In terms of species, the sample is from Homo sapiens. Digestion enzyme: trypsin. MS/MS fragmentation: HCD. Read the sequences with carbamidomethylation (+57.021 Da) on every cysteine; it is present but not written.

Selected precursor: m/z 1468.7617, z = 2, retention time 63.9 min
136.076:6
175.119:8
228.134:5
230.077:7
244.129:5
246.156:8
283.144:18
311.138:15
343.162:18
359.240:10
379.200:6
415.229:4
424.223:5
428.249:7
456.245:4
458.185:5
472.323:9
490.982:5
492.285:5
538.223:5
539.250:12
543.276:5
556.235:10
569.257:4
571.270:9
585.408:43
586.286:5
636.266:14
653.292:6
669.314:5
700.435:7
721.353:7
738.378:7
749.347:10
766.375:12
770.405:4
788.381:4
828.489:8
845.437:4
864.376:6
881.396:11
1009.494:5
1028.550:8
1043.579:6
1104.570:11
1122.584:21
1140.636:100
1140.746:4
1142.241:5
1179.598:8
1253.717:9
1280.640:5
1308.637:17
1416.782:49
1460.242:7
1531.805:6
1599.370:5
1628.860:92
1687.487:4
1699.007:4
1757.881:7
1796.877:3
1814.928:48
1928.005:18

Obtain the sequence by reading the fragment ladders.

Precursor: m/z 1468.7617; charge: 2+; neutral mass: 2935.509 Da.

y-ion ladder, read starting at the C-terminus, from H2O plus a proton (19.018):
y1 175.119: +156.101 = R
y2 246.156: +71.037 = A
y3 359.240: +113.084 = L/I
y4 472.323: +113.083 = L/I
y5 585.408: +113.085 = L/I
y6 700.435: +115.027 = D
y7 828.489: +128.054 = Q
y9 1043.579: +215.090 = a gap, perhaps N + T, or Q + S
y10 1140.636: +97.057 = P
y11 1253.717: +113.081 = L/I
y12 1416.782: +163.065 = Y
y13 1531.805: +115.023 = D
y14 1628.860: +97.055 = P
y 1814.928: +186.068 = a gap, perhaps W, or A + D, or E + G
y 1928.005: +113.077 = L/I
Step from the last y ion to MH+: 1008.51 = an unresolved gap

b-ion ladder, read starting at the N-terminus, from a single proton (1.007):
b2 311.138: +310.131 = a gap, perhaps F + Y
b3 424.223: +113.085 = L/I
b4 539.250: +115.027 = D
b5 653.292: +114.042 = N
b6 766.375: +113.083 = L/I
b7 881.396: +115.021 = D
b8 1009.494: +128.098 = K
b9 1122.584: +113.090 = L/I
b10 1179.598: +57.014 = G
b11 1308.637: +129.039 = E
b 1796.877: +488.240 = an unresolved gap

The steps fix [gap 310.131]LDNLDKLGEPDYLP[gap 215.090]QDLLLAR, where a mass stands for residues that they leave open. Any L could be I.

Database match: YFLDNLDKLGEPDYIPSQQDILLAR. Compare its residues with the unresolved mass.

310.131 = YF (calculated 310.132)
215.090 = SQ (calculated 215.091)
Total: 2935.497 Da calculated, 2935.509 Da from the precursor.

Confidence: very strong
Assigned peaks: 1140.636 is y10 | 1628.860 is y14 | 1416.782 is y12 | 1814.928 is y16 | 585.408 is y5 | 1122.584 is b9 | 1928.005 is y17 | 283.144 is a2 | 343.162 is int(LDN) | 1308.637 is b11 | 311.138 is b2 | 636.266 is b5-NH3 | 539.250 is b4 | 766.375 is b6 | 1104.570 is b9-H2O | 881.396 is b7 | 556.235 is int(PSQQD) | 749.347 is b6-NH3 | 359.240 is y3 | 472.323 is y4 | 1253.717 is y11 | 175.119 is y1 | 1028.550 is y18^2 | 1179.598 is b10 | 828.489 is y7 | 246.156 is y2 | 428.249 is int(KLGE) | 230.077 is int(DN) | 700.435 is y6 | 738.378 is a6 | 1757.881 is y15 | 1460.242 is p-NH3^2 | 136.076 is immonium Y | 864.376 is b7-NH3 | 653.292 is b5 | 1531.805 is y13 | 1043.579 is y9 | 244.129 is int(DK) | 424.223 is b3 | 458.185 is int(DNLD) | 586.286 is int(PDYIP) | 228.134 is int(NL) | 1280.640 is b22-H2O^2 | 1009.494 is b8 | 669.314 is int(PSQQDI) | 456.245 is int(LDNL) | 1796.877 is b15